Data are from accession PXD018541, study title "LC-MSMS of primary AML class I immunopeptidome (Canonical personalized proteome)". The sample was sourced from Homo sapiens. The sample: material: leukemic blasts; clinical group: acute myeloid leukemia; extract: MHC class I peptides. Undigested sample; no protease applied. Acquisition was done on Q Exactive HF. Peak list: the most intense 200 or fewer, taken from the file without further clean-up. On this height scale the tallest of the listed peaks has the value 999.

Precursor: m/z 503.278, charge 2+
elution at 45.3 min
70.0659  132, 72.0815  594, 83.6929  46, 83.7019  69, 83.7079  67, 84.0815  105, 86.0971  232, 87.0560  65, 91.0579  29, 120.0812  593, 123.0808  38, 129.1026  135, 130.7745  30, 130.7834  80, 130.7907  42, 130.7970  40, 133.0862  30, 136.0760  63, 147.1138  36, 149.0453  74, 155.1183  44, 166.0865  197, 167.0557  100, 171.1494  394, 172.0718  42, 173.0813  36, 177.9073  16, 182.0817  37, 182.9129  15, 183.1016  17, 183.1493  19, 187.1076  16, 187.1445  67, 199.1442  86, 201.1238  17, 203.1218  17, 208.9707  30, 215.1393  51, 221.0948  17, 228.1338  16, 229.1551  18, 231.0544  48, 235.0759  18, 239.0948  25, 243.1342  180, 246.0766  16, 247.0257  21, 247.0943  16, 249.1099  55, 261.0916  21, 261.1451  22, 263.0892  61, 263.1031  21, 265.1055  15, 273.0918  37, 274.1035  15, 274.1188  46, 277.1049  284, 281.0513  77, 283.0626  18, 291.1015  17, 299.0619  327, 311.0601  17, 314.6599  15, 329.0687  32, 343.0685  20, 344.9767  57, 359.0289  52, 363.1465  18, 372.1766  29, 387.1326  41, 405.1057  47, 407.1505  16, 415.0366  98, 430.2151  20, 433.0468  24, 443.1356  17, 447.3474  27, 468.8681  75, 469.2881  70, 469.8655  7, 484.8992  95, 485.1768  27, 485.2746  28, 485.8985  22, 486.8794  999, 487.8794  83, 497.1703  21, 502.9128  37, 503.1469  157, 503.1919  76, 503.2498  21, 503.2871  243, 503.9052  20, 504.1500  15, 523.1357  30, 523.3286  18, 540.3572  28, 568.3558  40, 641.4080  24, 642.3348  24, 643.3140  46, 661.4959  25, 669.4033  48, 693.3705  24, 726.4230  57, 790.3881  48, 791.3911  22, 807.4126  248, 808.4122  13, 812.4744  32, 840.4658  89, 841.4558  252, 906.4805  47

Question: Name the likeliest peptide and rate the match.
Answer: VVNRVTGNF
Confidence: almost certain

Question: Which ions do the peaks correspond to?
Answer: immonium V at 72.0815 | immonium N at 87.0560 | immonium F at 120.0812 | y1 at 166.0865 | a2 at 171.1494 | b2 at 199.1442 | y2-NH3 at 263.1031 | b4 at 469.2881 | b5 at 568.3558 | a6 at 641.4080 | b6 at 669.4033 | y6 at 693.3705 | b7 at 726.4230 | y7-NH3 at 790.3881 | y7-NH3 13C at 791.3911 | y7 at 807.4126 | y7 13C at 808.4122 | a8 at 812.4744 | b8 at 840.4658 | y8 at 906.4805